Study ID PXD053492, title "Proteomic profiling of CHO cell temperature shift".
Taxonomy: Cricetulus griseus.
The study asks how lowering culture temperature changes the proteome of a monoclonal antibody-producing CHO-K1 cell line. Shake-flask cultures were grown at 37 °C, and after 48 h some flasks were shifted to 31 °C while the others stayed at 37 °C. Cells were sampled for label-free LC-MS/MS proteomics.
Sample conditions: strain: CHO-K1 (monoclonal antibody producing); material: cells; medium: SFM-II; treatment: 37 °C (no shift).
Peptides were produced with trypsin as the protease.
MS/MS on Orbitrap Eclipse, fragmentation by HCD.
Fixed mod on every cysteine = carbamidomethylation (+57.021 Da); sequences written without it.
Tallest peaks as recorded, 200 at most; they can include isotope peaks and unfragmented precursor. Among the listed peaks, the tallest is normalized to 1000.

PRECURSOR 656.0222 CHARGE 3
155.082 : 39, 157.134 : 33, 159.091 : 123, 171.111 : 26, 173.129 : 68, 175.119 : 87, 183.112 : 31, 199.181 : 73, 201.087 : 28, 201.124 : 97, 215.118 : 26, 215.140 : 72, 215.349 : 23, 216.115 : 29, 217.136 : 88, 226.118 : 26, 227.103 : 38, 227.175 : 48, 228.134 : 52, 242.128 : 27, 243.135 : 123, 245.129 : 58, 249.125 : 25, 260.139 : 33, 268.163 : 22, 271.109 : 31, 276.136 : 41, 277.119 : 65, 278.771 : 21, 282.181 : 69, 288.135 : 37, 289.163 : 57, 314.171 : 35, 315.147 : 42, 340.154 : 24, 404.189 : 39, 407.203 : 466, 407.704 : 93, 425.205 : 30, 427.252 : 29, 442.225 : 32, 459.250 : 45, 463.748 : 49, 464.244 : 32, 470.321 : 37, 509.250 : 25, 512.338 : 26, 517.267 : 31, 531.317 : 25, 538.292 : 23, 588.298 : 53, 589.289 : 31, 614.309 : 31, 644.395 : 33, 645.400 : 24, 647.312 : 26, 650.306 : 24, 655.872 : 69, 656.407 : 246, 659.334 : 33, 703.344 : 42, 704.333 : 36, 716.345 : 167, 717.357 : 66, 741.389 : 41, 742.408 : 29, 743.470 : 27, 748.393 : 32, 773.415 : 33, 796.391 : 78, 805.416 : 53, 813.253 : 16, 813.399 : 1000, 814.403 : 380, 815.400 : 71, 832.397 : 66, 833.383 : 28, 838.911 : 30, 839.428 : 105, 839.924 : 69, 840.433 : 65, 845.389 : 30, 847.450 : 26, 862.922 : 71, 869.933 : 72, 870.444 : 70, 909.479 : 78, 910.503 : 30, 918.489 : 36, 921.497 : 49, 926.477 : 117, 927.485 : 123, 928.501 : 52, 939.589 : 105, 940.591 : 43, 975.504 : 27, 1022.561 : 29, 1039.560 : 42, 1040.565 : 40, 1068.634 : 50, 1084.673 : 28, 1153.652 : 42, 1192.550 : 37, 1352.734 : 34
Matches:
1. LSVWQAELLLPGAEFHR | 0.99
Formula: C92H140N24O24
Monoisotopic mass: 1965.0472 Da
Share of listed intensity explained: 59%
Cleavages seen: 10 of 16
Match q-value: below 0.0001
Order taken from the database: L1-S2, V3-Q5, A6-L8, F15-H16
Matched peaks: {"155.082": "PG internal", "159.091": "Imm-W", "173.129": "a2", "175.119": "y1", "183.112": "b2-H2O", "199.181": "LL-CO internal", "201.087": "AE internal", "201.124": "b2", "215.140": "EL-CO internal", "226.118": "PGA internal", "227.175": "LL internal", "243.135": "EL internal", "249.125": "EF-CO internal", "268.163": "LPG internal", "277.119": "EF internal", "282.181": "b3-H2O", "314.171": "AEL internal", "315.147": "WQ internal", "407.203": "y7++", "407.704": "y7++ M+1", "427.252": "AELL internal", "442.225": "y3-NH3", "459.250": "y3", "463.748": "y8++", "588.298": "y4", "659.334": "y5", "716.345": "y6", "796.391": "b7-H2O", "813.399": "y7", "814.403": "y7 M+1", "815.400": "y7 M+2", "909.479": "b8-H2O", "918.489": "y16-NH3++", "926.477": "y8", "927.485": "b8", "1022.561": "b9-H2O", "1039.560": "y9", "1040.565": "y9 M+1", "1153.652": "b10", "1352.734": "y12"}